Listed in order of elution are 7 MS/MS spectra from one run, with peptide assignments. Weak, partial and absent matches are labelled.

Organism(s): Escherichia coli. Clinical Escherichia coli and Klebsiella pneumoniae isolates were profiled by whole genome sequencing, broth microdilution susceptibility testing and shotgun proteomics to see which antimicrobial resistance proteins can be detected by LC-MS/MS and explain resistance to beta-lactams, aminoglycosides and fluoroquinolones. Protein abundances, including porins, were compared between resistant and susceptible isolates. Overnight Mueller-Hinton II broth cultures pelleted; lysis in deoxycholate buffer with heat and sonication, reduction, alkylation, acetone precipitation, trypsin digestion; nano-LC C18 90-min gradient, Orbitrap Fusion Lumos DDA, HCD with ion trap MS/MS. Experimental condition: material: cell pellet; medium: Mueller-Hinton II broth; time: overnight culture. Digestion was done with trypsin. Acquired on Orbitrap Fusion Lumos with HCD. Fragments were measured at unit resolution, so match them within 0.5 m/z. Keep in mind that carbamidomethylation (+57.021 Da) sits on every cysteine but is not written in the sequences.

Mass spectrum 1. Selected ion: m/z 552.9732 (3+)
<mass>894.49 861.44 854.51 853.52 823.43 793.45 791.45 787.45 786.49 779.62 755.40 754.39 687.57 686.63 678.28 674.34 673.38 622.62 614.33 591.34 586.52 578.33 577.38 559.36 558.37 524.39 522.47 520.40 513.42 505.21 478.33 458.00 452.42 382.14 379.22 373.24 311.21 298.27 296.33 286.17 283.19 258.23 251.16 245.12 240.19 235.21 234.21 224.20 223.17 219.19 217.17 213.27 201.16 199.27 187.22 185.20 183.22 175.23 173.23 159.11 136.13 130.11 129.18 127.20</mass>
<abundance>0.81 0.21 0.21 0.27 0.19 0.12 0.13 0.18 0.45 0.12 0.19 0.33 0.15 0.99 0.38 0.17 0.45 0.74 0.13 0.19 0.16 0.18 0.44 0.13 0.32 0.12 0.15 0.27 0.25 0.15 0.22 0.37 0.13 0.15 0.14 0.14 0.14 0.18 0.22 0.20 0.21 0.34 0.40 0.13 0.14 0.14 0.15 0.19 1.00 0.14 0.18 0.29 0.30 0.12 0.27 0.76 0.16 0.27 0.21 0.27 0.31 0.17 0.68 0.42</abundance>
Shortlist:
1) VWKAEEKIDNAVVR, 0.99
Backbone bonds with an ion: 10 of 13; Observed mass: 1655.898 Da
Fragment matches:
* 159.11 = immonium W
* 175.23 = y1
* 258.23 = a2
* 286.17 = b2
* 373.24 = y3
* 458.00 = y8 2+
* 522.47 = y9 2+
* 558.37 = y5
* 559.36 = y5 M+1
* 614.33 = b5
* 622.62 = y11 2+
* 673.38 = y6
* 674.34 = y6 M+1
* 686.63 = y12 2+
* 779.62 = y13 2+
* 786.49 = y7
* 787.45 = y7 M+1

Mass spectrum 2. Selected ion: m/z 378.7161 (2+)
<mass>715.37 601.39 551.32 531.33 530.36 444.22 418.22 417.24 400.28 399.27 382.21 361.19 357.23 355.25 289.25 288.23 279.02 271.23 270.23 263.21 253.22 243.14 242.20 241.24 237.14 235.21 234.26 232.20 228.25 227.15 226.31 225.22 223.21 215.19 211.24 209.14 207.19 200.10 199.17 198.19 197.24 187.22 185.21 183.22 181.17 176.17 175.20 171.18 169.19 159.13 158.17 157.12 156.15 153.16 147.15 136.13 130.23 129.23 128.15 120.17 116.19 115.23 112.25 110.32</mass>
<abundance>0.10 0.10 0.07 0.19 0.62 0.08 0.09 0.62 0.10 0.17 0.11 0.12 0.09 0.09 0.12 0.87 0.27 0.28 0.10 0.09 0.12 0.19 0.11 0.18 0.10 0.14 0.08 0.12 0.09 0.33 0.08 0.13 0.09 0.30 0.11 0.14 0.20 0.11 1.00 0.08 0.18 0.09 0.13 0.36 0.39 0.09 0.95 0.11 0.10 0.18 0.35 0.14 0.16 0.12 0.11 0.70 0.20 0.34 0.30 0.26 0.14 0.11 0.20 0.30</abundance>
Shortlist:
1) QPELAAK, 0.80
Observed mass: 755.418 Da
Fragment matches:
* 129.23 = y1-H2O
* 147.15 = y1
* 209.14 = b2-NH3
* 271.23 = y3-H2O
* 355.25 = b3

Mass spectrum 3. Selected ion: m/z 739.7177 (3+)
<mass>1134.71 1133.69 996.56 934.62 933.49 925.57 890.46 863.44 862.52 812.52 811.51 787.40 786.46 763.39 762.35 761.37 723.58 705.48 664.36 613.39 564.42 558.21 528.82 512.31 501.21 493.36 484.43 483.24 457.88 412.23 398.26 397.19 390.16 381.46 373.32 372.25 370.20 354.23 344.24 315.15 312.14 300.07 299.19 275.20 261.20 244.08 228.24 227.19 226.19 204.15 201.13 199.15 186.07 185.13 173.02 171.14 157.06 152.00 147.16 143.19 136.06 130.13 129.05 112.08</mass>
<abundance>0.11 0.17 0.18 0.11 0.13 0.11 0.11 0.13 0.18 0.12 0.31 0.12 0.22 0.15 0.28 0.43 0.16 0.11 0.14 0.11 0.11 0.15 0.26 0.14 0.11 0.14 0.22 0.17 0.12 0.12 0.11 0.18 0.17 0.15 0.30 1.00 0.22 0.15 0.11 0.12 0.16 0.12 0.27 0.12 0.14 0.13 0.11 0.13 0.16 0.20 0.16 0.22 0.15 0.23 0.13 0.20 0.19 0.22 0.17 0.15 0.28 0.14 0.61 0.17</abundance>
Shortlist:
1) KTAQELDKAVAEATPYEPAGK, 0.99
Backbone bonds with an ion: 13 of 20; Observed mass: 2216.131 Da
Fragment matches:
* 129.05 = y1-H2O
* 136.06 = immonium Y
* 147.16 = y1
* 204.15 = y2
* 275.20 = y3
* 354.23 = y4-H2O
* 372.25 = y4
* 373.32 = y4 M+1
* 381.46 = y7 2+
* 412.23 = b4-NH3
* 457.88 = b8 2+
* 493.36 = b9 2+
* 501.21 = y5
* 664.36 = y6
* 761.37 = y7
* 786.46 = b7
* 787.40 = b7 M+1
* 862.52 = y8
* 933.49 = y9
* 1133.69 = y11
* 1134.71 = y11 M+1

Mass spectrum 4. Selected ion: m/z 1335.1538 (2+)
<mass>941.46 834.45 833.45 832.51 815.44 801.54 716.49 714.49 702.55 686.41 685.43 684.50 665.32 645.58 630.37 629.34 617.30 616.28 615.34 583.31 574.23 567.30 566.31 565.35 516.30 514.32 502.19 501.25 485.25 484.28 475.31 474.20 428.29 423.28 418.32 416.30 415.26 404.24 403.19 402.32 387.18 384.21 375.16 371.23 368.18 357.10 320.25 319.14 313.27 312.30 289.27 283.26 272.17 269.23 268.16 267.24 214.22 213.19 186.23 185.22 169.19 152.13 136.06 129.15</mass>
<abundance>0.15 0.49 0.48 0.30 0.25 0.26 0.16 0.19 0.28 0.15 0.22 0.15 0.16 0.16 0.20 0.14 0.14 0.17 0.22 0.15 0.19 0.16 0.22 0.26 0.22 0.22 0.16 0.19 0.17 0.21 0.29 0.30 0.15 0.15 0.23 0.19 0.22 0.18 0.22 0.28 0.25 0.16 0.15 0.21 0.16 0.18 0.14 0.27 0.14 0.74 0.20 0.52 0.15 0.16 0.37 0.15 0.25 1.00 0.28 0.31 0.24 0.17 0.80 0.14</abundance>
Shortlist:
1) VLVVGDMAELGAESEACHVQVGEAAK, 0.90
Backbone bonds with an ion: 9 of 25; Observed mass: 2668.293 Da
Fragment matches:
* 129.15 = y1-H2O
* 185.22 = a2
* 213.19 = b2
* 289.27 = y3
* 312.30 = b3
* 418.32 = y4
* 475.31 = y5
* 565.35 = b6-H2O
* 583.31 = b6
* 685.43 = y7-NH3
* 702.55 = y7
* 714.49 = b7
* 801.54 = y8

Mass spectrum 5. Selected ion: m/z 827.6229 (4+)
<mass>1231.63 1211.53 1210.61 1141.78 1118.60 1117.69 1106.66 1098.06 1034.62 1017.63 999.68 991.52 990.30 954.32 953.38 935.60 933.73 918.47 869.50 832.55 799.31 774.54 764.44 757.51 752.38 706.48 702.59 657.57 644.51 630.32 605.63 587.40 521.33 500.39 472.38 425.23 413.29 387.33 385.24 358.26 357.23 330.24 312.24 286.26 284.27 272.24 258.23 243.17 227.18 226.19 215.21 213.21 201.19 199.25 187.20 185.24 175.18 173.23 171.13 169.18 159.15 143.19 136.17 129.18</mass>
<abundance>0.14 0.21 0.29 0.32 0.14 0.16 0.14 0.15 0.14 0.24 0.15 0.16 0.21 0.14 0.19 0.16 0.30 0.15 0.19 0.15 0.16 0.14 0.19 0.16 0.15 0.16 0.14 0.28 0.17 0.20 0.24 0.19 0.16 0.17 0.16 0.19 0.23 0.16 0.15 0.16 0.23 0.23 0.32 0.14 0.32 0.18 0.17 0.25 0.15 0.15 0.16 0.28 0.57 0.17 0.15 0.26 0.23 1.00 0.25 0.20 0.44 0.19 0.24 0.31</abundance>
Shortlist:
1) HSWYKDEAPQAPWEGTTIPAYDGWSDDGK, 0.90
Backbone bonds with an ion: 5 of 28; Observed mass: 3306.462 Da
Fragment matches:
* 129.18 = y1-H2O
* 136.17 = immonium Y
* 159.15 = immonium W
* 187.20 = y2-NH3
* 521.33 = y5
* 657.57 = b11 2+
* 764.44 = y7
* 799.31 = b6-H2O or b13 2+
* 1017.63 = b8
* 1210.61 = y11
* 1211.53 = y11 M+1

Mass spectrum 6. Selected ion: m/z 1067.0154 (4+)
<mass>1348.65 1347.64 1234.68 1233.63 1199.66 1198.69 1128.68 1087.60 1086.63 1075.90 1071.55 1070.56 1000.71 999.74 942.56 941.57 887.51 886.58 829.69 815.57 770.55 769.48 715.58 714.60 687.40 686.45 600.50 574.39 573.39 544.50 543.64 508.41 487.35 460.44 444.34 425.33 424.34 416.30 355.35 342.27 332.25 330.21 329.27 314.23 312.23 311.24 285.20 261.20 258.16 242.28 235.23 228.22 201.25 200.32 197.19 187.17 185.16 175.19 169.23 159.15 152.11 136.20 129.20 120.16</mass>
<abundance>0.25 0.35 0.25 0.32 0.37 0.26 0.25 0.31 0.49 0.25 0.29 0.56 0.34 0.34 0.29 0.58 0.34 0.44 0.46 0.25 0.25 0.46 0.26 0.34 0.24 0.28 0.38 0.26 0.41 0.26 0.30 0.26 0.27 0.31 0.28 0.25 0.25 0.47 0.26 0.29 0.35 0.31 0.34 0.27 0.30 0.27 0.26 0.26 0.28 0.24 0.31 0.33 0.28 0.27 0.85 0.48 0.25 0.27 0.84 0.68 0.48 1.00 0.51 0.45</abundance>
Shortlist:
1) FSLGAGVGVVEHPYKDYDTDVYPVPVINYEGDNFWFR, 0.90
Backbone bonds with an ion: 9 of 36; Observed mass: 4264.032 Da
Fragment matches:
* 120.16 = immonium F
* 136.20 = immonium Y
* 159.15 = immonium W
* 175.19 = y1
* 235.23 = b2
* 508.41 = y3
* 769.48 = y5
* 770.55 = y5 M+1
* 941.57 = y7
* 942.56 = y7 M+1
* 1070.56 = y8
* 1071.55 = y8 M+1
* 1075.90 = b20 2+
* 1233.63 = y9
* 1234.68 = y9 M+1
* 1347.64 = y10
* 1348.65 = y10 M+1

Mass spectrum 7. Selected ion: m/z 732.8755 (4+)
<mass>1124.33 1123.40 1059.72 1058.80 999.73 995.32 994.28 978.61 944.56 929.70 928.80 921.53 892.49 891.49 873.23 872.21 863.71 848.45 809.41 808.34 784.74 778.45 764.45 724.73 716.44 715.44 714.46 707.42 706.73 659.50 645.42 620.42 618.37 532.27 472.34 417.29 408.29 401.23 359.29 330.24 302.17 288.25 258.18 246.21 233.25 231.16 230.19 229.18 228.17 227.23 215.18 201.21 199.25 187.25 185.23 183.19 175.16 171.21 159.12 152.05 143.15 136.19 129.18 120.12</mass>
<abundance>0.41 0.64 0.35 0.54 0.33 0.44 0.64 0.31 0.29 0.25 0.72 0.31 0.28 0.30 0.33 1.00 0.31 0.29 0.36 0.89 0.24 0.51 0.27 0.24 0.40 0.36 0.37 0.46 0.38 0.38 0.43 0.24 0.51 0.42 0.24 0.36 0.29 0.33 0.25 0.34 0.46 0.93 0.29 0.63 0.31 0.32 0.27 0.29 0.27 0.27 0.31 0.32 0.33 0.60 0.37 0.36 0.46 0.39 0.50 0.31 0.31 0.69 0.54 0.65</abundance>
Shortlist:
1) LGIGEDVEEMLQSDLRLELEGAKDLR, 0.90
Backbone bonds with an ion: 11 of 25; Observed mass: 2927.473 Da
Fragment matches:
* 143.15 = a2
* 171.21 = b2
* 175.16 = y1
* 288.25 = y2
* 659.50 = y6
* 764.45 = y13 2+
* 808.34 = y14 2+
* 872.21 = y15 2+
* 928.80 = y16 2+
* 994.28 = y17 2+
* 1058.80 = y18 2+
* 1123.40 = y19 2+